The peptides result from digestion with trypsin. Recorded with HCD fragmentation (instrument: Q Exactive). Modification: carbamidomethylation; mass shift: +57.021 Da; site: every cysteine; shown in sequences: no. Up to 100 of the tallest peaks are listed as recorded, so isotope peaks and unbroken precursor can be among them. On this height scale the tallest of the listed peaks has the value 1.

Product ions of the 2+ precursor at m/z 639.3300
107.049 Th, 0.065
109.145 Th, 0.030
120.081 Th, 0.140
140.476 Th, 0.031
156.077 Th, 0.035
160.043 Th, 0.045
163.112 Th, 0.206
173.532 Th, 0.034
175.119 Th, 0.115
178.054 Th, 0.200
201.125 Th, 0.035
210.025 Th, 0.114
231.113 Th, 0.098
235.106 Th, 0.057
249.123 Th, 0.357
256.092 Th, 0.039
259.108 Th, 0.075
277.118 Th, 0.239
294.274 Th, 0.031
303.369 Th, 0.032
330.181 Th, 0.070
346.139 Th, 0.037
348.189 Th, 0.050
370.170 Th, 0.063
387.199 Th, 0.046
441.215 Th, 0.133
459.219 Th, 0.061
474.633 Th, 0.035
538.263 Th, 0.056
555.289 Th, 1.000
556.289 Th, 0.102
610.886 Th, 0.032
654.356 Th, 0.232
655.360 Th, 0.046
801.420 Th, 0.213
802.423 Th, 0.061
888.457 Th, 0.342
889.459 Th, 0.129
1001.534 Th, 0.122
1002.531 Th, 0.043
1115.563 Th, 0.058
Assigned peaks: 120.081 immonium F | 175.119 y1+ | 201.125 internal LS | 235.106 internal SF | 249.123 a2+ | 259.108 b2-H2O+ | 277.118 b2+ | 330.181 internal FLS-H2O | 348.189 internal FLS | 370.170 y3-NH3+ | 387.199 y3+ | 459.219 b4-H2O+ | 538.263 y5-NH3+ | 555.289 y5+ | 556.289 y5+ iso1 | 654.356 y6+ | 655.360 y6+ iso1 | 801.420 y7+ | 802.423 y7+ iso1 | 888.457 y8+ | 889.459 y8+ iso1 | 1001.534 y9+ | 1002.531 y9+ iso1
Top hit: EFLSFVPAPDR (99%)
Monoisotopic mass: 1276.6452 Da; Precursor error: +0.2 ppm; Intensity explained: 74%; Bonds covered: 7 of 10; From protein: Protein-arginine deiminase type-4 (PADI4, Q9UM07); Protein positions: 474-484; Observed mass: 1276.645 Da; Residues whose order the peaks leave open: E1-F2, P7-A8, P9-D10